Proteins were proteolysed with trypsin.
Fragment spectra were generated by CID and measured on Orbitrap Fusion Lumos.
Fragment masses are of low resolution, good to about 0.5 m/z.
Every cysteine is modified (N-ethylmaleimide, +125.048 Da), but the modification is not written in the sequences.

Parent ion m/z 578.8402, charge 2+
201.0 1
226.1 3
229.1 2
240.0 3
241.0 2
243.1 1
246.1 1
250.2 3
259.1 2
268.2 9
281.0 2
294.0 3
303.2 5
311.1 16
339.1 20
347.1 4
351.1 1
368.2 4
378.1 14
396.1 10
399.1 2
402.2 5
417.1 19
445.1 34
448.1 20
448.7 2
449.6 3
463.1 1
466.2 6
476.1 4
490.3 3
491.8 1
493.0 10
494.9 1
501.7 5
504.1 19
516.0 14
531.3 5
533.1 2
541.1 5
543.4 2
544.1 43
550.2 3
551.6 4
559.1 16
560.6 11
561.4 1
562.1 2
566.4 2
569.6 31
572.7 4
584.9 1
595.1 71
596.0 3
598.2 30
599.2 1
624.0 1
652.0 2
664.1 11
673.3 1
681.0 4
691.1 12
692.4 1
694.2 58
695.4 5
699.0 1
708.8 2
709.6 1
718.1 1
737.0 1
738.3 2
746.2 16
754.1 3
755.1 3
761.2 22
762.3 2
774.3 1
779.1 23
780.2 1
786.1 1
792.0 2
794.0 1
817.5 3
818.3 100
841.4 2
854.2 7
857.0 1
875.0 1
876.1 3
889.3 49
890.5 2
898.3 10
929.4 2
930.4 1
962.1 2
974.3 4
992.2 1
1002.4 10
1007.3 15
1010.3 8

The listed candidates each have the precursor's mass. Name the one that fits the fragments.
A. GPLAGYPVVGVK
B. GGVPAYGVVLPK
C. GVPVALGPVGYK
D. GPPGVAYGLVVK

Pick A, GPLAGYPVVGVK.

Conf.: confident
Annotated peaks: 229.1 -> y2-NH3 | 240.0 -> a3 | 250.2 -> b3-H2O | 268.2 -> b3 | 311.1 -> a4 | 339.1 -> b4 | 368.2 -> a5 | 378.1 -> b5-H2O | 396.1 -> b5 | 402.2 -> y4 | 445.1 -> y9++ | 501.7 -> y10++ | 541.1 -> b6-H2O | 550.2 -> y11++ | 559.1 -> b6 | 569.6 -> prec-H2O++ | 598.2 -> y6 | 599.2 -> y6 isotope | 755.1 -> b8 | 761.2 -> y7 | 762.3 -> y7 isotope | 818.3 -> y8 | 854.2 -> b9 | 889.3 -> y9 | 890.5 -> y9 isotope | 1002.4 -> y10 | 1010.3 -> b11